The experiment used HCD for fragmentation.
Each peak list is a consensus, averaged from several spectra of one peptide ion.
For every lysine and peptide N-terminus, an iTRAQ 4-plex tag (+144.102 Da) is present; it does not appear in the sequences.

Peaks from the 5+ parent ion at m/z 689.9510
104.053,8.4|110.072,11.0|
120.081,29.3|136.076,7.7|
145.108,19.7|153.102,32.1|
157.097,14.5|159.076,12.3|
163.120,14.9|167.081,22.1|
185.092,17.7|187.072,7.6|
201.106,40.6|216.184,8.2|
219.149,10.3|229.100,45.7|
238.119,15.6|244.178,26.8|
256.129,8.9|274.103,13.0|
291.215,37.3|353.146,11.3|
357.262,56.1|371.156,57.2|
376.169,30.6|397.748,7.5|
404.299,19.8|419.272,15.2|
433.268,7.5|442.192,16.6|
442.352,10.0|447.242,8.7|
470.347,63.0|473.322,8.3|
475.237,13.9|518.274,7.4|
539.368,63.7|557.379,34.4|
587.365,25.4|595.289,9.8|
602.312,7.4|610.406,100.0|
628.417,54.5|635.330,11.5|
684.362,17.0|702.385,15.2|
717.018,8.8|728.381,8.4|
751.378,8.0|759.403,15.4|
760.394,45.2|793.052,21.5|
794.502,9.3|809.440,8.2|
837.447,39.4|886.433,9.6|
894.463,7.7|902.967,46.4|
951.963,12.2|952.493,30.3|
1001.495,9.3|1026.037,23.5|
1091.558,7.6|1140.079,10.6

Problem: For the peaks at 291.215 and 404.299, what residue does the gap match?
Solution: The residue mass of leucine or isoleucine (L/I) is 113.084, which matches the gap of 113.084.

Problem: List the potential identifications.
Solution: VIISAPSADAPMFVMGVNHEKYDNS[Phospho]LK 99%

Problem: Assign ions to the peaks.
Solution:
610.406 → b5-H2O
539.368 → b4-H2O
470.347 → b3
371.156 → internal-PSAD
357.262 → b2
628.417 → b5
902.967 → y13-H3PO4^2+
229.100 → internal-PM
201.106 → internal-PM-CO
837.447 → y12-H3PO4^2+
291.215 → y1
557.379 → b4
376.169 → internal-PMF
952.493 → y14-H3PO4^2+
120.081 → Imm-F
244.178 → b1
587.365 → y4-H3PO4
1026.037 → y15-H3PO4^2+
167.081 → internal-PS-H2O
793.052 → y17^3+
404.299 → y2
145.108 → intact tag
185.092 → internal-PS
442.192 → internal-PSADA
238.119 → internal-SAP-H2O
759.403 → y10-H3PO4^2+
702.385 → y5-H3PO4
157.097 → internal-GV
475.237 → internal-PMFV
274.103 → internal-SAD
159.076 → internal-SA
951.963 → y13^2+
110.072 → Imm-H
1140.079 → y17-H3PO4^2+
442.352 → a3
886.433 → y12^2+
1001.495 → y14^2+
256.129 → internal-SAP
717.018 → y15^3+
104.053 → Imm-M
473.322 → y3-H3PO4
216.184 → a1
136.076 → Imm-Y
187.072 → internal-AD
1091.558 → y16-H3PO4^2+

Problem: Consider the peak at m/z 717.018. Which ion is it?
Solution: Peak m/z 717.018 -> y15^3+: the last 15 residues (FVMGVNHEKYDNSLK), charge 3+.

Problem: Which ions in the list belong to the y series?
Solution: y1, y2, y12, y13, y14, y15 and y17.